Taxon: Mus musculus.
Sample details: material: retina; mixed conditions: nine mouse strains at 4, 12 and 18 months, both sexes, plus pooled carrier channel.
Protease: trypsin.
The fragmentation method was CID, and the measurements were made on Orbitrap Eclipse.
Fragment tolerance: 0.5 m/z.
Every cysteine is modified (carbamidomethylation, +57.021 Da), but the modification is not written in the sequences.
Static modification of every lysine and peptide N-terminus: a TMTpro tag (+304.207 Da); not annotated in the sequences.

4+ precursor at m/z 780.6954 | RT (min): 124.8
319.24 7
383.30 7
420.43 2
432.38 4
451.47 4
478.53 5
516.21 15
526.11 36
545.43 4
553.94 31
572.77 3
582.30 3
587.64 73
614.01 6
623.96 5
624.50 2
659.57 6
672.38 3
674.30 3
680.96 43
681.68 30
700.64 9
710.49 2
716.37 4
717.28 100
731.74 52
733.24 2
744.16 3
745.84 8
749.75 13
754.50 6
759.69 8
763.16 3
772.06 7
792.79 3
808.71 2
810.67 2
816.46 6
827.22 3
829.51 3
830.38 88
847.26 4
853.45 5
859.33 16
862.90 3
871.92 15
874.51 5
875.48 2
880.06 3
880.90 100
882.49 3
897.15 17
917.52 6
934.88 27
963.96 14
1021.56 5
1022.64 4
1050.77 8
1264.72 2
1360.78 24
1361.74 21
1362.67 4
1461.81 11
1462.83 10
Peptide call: DKVVPVADIITPNQFEAELLSGR
P(correct): 99%
Formula: C128[13C]14H233N31[15N]4O42
Calculated mass: 3118.7523 Da
Mass error: +0.0 ppm
Share of listed intensity explained: 59%
Cleavages seen: 11 of 22
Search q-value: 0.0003
Protein match: Pyridoxal kinase (Pdxk, Q8K183)
Residues: 138-160
Precursor neutral mass: 3118.752 Da
Order not shown by the fragments: K2-V4, P5-A7, P12-Q14, E16-E18, S21-R23
What each peak is: 319.24: y3, 420.43: b1, 432.38: y4, 526.11: b4²⁺, 545.43: y5, 659.57: b7²⁺, 680.96: y12²⁺, 717.28: b8²⁺, 731.74: y13²⁺, 830.38: b10²⁺, 871.92: b11-H2O²⁺ or b11-NH3²⁺, 874.51: y8, 875.48: y8+i, 880.90: b11²⁺, 1021.56: y9, 1022.64: y9+i, 1050.77: b4, 1360.78: y12, 1361.74: y12+i, 1461.81: y13, 1462.83: y13+i